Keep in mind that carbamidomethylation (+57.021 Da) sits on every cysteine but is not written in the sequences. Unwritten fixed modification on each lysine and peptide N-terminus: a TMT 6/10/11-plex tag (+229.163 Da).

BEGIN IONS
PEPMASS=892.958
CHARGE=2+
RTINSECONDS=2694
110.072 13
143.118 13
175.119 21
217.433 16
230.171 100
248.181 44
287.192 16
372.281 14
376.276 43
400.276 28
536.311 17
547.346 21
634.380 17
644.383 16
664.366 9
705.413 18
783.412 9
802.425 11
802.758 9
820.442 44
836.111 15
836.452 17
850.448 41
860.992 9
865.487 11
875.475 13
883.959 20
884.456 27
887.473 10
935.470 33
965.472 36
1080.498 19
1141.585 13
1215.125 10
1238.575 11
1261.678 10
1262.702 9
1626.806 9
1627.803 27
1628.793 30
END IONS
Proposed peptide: GLFSAN[Deamidated]DWQCK
Reliability: 0.99
Next best: nothing close
Formula: C74[13C]8H123N17[15N]2O23S | Monoisotopic mass: 1783.8969 Da | Intensity explained: 62% | Cleavages seen: 10 of 10 | Order not shown by the fragments: none
Fragment matches: intact tag 230.171; b1 287.192; a2 372.281; y1 376.276; b2 400.276; y2 536.311; b3 547.346; b4 634.380; y3 664.366; b5 705.413; b6-H2O 802.425; b6 820.442; y4 850.448; precursor-H2O(2+) 883.959; precursor-H2O(2+) isotope 884.456; b7 935.470; y5 965.472; y6 1080.498; y8 1238.575

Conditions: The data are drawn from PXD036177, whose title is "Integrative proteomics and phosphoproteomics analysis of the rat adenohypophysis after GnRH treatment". The specimen is from Rattus norvegicus. Experimental condition: material: adenohypophysis; multiplexed conditions: negative control and GnRH (gonadorelin) treated. Protease for the digest: trypsin. Fragmentation was carried out by HCD, with Q Exactive HF as the instrument.